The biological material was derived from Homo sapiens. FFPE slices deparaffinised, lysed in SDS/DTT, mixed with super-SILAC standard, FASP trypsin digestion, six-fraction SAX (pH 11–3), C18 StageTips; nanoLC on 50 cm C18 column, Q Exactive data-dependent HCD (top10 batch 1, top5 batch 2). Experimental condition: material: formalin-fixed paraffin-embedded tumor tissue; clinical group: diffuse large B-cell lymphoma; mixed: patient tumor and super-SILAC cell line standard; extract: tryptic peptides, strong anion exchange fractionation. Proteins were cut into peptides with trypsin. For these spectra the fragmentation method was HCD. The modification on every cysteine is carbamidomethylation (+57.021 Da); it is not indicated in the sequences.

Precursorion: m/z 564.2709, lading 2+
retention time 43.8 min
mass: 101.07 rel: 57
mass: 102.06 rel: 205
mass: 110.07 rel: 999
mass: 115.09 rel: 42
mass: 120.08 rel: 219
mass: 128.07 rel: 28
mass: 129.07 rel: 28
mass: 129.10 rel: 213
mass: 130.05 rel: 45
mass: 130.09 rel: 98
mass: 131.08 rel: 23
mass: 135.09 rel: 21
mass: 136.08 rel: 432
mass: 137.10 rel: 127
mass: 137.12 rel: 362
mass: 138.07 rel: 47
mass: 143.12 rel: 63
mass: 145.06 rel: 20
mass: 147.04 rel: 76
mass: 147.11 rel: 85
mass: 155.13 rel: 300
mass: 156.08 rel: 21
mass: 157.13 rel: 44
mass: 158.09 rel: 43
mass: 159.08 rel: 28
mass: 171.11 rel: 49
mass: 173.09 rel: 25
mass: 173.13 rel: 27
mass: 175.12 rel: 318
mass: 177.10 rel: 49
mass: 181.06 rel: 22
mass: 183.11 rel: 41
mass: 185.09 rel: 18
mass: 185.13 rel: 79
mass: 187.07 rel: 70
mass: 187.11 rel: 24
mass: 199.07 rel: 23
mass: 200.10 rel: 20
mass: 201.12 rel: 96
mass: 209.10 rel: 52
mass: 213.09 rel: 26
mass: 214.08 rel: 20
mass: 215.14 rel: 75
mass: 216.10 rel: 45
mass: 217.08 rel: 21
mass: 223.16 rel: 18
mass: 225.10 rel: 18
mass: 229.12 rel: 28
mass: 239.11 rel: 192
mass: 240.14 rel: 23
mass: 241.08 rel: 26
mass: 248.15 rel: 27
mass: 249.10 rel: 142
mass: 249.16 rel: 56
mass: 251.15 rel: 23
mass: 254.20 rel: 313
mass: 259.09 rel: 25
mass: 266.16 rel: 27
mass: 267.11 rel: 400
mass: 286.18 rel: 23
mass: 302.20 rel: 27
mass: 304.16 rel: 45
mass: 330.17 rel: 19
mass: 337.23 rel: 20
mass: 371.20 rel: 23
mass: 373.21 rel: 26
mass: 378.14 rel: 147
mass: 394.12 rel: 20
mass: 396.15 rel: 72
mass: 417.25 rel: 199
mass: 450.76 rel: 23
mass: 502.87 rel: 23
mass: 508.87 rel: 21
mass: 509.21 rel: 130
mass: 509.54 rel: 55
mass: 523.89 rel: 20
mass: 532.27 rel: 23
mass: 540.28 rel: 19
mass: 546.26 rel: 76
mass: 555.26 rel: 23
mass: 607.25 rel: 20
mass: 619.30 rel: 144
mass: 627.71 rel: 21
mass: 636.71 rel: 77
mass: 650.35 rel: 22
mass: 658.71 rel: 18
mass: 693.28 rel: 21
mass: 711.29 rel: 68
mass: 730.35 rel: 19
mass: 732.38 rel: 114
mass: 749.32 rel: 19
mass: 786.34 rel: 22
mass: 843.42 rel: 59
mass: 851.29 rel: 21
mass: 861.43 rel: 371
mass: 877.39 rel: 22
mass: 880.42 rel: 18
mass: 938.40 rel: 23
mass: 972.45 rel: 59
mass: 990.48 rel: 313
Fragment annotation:
  175.12 y1+ +R
  304.16 y2+ +E
  417.25 y3+ +L
  532.27 y4+ +D
  619.30 y5+ +S
  732.38 y6+ +I
  861.43 y7+ +Q[+0.9840]
  990.48 y8+ +E
  267.11 b2+ +HE
  396.15 b3+ +Q[+0.9840]
  711.29 b6+ +ISD
  158.09 y1-NH3+
  843.42 y7-H2O+
  972.45 y8-H2O+
  249.10 b2-H2O+
  378.14 b3-H2O+
  693.28 b6-H2O+
  239.11 a2+
  555.26 prec-H2O++
  173.13 internal IS-CO
  183.11 internal IS-H2O
  201.12 internal IS
  229.12 internal DL
  241.08 internal EQ[+0.9840]-H2O
  259.09 internal EQ[+0.9840]
  330.17 internal Q[+0.9840]IS
  102.06 imm. E
  110.07 imm. H
Leading candidate: HEQ[+0.9840]ISDLER
ID confidence: 99%
Modified residues: deamidation on Q3 | Elemental formula: C46H74N14O19 | Precursor mass error: +1.6 ppm | Intensity explained: 49% | Source protein: Tripeptidyl-peptidase 2 (TPP2, P29144) | Location: 894-902 | Precursor neutral mass: 1126.527 Da | Order taken from the database: none